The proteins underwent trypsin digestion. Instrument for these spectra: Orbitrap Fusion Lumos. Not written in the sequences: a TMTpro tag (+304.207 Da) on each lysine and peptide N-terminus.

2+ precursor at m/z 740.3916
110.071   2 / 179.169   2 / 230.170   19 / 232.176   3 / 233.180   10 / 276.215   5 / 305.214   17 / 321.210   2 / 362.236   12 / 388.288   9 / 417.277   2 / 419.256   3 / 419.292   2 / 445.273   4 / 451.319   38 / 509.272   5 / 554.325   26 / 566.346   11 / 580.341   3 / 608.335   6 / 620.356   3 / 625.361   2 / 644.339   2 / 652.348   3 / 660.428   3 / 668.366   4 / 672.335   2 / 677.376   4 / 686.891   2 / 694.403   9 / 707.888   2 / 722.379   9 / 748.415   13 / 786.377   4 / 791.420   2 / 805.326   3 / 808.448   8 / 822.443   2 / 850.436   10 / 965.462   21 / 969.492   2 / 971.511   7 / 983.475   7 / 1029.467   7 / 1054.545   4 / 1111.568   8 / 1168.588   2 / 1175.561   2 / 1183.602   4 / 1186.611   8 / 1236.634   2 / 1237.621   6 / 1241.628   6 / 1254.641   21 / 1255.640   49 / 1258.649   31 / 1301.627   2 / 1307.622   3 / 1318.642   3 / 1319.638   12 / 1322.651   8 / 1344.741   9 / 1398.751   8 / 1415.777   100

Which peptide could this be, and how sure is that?
GM[+15.9949]YNQDK, firm, 99%

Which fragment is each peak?
y1 451.319
y2 566.346
y3 694.403
y4 808.448
y5 971.511
b1 362.236
b2 509.272
b3 672.335
b4 786.377
b6 1029.467
y3-NH3 677.376
y4-NH3 791.420
y6-CH4SO 1054.545
b2-CH4SO 445.273
b3-CH4SO 608.335
b4-CH4SO 722.379
b5-CH4SO 850.436
b6-CH4SO 965.462
a3 644.339
whole tag 305.214

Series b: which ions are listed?
b1, b2, b3, b4 and b6.